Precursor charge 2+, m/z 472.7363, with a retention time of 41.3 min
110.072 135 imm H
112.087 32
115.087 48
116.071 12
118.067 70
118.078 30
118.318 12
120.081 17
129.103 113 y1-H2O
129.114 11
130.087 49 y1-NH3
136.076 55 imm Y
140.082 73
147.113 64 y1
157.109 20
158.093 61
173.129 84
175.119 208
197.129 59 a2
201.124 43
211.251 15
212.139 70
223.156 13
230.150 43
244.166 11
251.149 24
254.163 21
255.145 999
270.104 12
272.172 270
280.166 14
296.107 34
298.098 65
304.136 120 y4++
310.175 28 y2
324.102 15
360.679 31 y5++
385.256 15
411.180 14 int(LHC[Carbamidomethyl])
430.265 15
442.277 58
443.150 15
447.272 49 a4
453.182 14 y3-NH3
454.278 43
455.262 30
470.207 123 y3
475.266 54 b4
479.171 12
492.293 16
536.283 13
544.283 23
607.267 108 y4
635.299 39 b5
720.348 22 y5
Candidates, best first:
  [Gln->pyro-Glu]-QLLHC[Carbamidomethyl]YK, probability 99%
Mods: cyclisation to pyroglutamate on the N-terminus and carbamidomethylation on C5 | Share of listed intensity explained: 30% | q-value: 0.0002 | Organism: Clostridioides difficile | Precursor neutral mass: 943.458 Da | Order taken from the database: Q1-L2

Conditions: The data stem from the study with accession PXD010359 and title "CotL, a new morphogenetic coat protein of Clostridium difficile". Sample species: Clostridioides difficile 630. The sample: strain: 630; material: spores; extract: total spore proteins, urea 8 M. Proteolysis was carried out with trypsin. Which instrument and fragmentation? Q Exactive HF and HCD.